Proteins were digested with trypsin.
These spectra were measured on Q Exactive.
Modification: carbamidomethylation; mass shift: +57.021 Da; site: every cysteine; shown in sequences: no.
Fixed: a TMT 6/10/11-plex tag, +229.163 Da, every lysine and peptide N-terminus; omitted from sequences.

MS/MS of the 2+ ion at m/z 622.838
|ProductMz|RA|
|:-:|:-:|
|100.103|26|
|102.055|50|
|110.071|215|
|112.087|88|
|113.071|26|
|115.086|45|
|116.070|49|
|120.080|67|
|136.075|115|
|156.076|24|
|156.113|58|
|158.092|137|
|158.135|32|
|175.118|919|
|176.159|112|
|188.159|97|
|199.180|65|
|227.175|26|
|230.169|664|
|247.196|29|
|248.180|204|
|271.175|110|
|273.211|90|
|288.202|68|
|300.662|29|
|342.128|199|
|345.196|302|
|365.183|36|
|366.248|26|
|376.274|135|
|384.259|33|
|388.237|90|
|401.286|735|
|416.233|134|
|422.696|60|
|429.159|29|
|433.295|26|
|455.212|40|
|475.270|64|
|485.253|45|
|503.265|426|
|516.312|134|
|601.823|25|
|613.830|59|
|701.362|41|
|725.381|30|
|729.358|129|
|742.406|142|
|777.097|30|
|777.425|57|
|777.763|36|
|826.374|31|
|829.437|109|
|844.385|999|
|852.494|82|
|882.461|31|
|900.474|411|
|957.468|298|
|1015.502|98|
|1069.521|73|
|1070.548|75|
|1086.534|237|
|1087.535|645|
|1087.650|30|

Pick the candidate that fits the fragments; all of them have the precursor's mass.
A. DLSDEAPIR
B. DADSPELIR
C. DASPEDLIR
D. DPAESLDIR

Answer: C
b and y ions matched to peaks: 6 for A, 10 for B, 14 for C and 8 for D.

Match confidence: 0.99
Peak labels:
| m/z | ion |
|---|---|
| 844.39 | b(6) |
| 175.12 | y(1) |
| 401.29 | y(3) |
| 230.17 | whole tag |
| 503.27 | b(3) |
| 900.47 | y(8) |
| 345.20 | b(1) |
| 957.47 | b(7) |
| 342.13 | int PED |
| 742.41 | y(6) |
| 158.09 | y(1)-NH3 |
| 416.23 | b(2) |
| 516.31 | y(4) |
| 729.36 | b(5) |
| 271.18 | y(2)-NH3 |
| 829.44 | y(7) |
| 388.24 | a(2) |
| 112.09 | immonium R-NH3 |
| 1070.55 | b(8) |
| 288.20 | y(2) |
| 199.18 | int LI-CO |
| 475.27 | a(3) |
| 613.83 | precursor-H2O^2+ |
| 102.06 | immonium E |
| 485.25 | b(3)-H2O |
| 701.36 | a(5) |
| 455.21 | int PEDL |
| 384.26 | y(3)-NH3 |
| 882.46 | y(8)-H2O |
| 826.37 | b(6)-H2O |
| 725.38 | y(6)-NH3 |
| 429.16 | int SPED |
| 227.18 | int LI |